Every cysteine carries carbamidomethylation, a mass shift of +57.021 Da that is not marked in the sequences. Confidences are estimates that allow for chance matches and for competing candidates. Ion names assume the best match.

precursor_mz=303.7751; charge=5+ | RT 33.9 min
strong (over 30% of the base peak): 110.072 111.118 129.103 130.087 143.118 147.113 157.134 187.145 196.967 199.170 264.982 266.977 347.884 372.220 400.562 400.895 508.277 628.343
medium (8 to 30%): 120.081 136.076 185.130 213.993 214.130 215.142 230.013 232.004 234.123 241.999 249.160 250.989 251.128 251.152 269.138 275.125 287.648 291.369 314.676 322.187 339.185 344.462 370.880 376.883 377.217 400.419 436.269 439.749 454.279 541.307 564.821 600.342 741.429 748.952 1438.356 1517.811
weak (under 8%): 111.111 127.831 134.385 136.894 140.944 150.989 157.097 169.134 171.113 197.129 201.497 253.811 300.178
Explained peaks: [(110.07, "H immonium"), (129.10, "y1-H2O"), (130.09, "y1-NH3"), (147.11, "y1"), (314.68, "y6++"), (322.19, "int ALH"), (339.19, "y9+++"), (376.88, "y10+++"), (377.22, "y10+++ M+1"), (400.56, "y11+++"), (400.90, "y11+++ M+1"), (436.27, "y4-H2O"), (439.75, "y8++"), (454.28, "y4"), (508.28, "y9++"), (541.31, "y5"), (564.82, "y10++"), (600.34, "y11++"), (628.34, "y6"), (741.43, "y7")]
Shortlist:
- TTLALHHLSSGHLK 0.99
Mods: none; Calculated monoisotopic mass: 1513.8365 Da; Mass error: +1.7 ppm; Cleavages seen: 9 of 13; Organism: Homo sapiens

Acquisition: Derived from Homo sapiens. The digestion used trypsin. Note that fragmentation was by HCD.